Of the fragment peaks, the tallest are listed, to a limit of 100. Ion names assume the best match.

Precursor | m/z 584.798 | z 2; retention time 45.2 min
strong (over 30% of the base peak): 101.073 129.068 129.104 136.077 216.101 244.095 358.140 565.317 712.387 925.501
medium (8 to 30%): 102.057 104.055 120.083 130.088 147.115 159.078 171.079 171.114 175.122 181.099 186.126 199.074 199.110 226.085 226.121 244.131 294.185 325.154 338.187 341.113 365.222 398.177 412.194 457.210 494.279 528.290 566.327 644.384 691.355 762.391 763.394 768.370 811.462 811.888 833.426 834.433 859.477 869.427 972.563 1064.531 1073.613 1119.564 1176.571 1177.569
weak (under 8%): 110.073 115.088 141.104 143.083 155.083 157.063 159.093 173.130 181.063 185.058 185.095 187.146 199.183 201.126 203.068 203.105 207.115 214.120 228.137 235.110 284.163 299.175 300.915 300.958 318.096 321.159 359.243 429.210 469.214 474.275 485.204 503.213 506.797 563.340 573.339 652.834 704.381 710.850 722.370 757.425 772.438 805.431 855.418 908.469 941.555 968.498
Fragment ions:
m/z 175.122: y1
m/z 338.187: y2
m/z 494.279: y4
m/z 565.317: y5
m/z 712.387: y6
m/z 811.462: y7
m/z 925.501: y8
m/z 244.095: b2
m/z 358.140: b3
m/z 457.210: b4
m/z 321.159: y2-NH3
m/z 908.469: y8-NH3
m/z 226.085: b2-H2O
m/z 341.113: b3-NH3
m/z 216.101: a2
m/z 228.137: internal AGV
m/z 102.057: imm E
m/z 120.083: imm F
m/z 136.077: imm Y
Match: NENVFAGVYR
Conf.: confident, 99%
Mods: none
Calculated mass: 1167.5673 Da
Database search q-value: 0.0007
Precursor neutral mass: 1167.581 Da
Order not shown by the fragments: N1-E2, G7-V8
Likely interfering peptide: GASDDKGPGMAAYYAFK (3+, m/z 583.61): b2 129.068, y1 147.115, y2 294.185, y3 365.222, y4 528.290, y5 691.355, y6 762.391, y7 833.426

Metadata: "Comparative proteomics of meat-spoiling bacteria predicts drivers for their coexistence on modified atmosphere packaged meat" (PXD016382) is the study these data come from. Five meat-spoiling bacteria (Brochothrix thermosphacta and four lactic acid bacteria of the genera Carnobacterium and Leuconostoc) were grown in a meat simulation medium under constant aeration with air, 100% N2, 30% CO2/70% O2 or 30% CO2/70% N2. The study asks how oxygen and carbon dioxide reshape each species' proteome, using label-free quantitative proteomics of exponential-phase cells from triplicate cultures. Conditions of this sample: material: bacterial cells; medium: meat simulation medium; time: exponential growth phase. The digesting enzyme was trypsin. The instrument was Q Exactive HF-X, and the fragmentation method was HCD.